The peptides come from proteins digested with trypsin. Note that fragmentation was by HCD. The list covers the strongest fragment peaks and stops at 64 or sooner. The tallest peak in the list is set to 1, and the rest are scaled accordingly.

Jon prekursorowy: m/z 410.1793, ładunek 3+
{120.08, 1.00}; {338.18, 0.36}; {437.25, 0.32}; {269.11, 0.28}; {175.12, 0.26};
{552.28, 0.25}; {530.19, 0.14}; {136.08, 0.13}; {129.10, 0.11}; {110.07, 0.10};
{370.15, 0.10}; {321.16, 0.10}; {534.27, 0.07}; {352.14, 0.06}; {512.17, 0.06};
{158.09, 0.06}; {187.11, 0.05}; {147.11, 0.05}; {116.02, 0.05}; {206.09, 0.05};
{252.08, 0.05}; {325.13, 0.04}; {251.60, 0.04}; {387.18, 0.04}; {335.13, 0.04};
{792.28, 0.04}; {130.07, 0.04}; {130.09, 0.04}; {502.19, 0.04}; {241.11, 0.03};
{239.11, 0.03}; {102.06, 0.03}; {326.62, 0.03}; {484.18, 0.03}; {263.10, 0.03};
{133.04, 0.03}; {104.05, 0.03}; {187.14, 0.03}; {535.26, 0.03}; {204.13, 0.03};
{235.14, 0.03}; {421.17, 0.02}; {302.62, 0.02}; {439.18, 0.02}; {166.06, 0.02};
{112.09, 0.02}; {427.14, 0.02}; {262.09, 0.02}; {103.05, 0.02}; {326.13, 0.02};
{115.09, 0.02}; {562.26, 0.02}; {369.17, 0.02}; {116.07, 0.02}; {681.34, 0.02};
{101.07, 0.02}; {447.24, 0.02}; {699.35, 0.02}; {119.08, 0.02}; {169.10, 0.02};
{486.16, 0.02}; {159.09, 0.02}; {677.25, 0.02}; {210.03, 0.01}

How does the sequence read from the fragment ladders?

The neutral mass calculated from the precursor m/z 410.1793 and charge 3+ is 1227.516 Da.

The y ladder begins at 19.018 (water plus a proton) and is read from the C-terminus:
y1 175.12: +156.10 = R
y2 338.18: +163.06 = Y
y3 437.25: +99.07 = V
y4 552.28: +115.03 = D
y5 699.35: +147.07 = F
Gap between the last y ion and the whole peptide (MH+): 529.17 = an unread stretch

b ions, from the N-terminus, starting at a proton (1.007):
b2 269.11: +268.10 = a gap that could be H + M
b3 370.15: +101.04 = T
b4 530.19: +160.04 = C(+57.02)
b5 677.25: +147.06 = F
b6 792.28: +115.03 = D
Remaining mass between the last b ion and MH+ - H2O: 418.23 = an unread stretch

From these steps alone: (268.10 Da)TC[Carbamidomethyl]FDVYR.

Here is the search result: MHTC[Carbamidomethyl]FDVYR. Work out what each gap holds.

MH weighs 268.099, for the gap of 268.10.
Calculated mass 1227.516 Da; observed 1227.516 Da.

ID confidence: 99%
Peak labels:
175.12 → y(1)
338.18 → y(2)
437.25 → y(3)
552.28 → y(4)
699.35 → y(5)
269.11 → b(2)
370.15 → b(3)
530.19 → b(4)
677.25 → b(5)
792.28 → b(6)
158.09 → y(1)-NH3
321.16 → y(2)-NH3
534.27 → y(4)-H2O
681.34 → y(5)-H2O
352.14 → b(3)-H2O
512.17 → b(4)-H2O
241.11 → a(2)
502.19 → a(4)
239.11 → int HT
262.09 → int TC[Carbamidomethyl]
263.10 → int FD
104.05 → Imm-M
110.07 → Imm-H
112.09 → Imm-R-NH3
120.08 → Imm-F
133.04 → Imm-C(cam)
136.08 → Imm-Y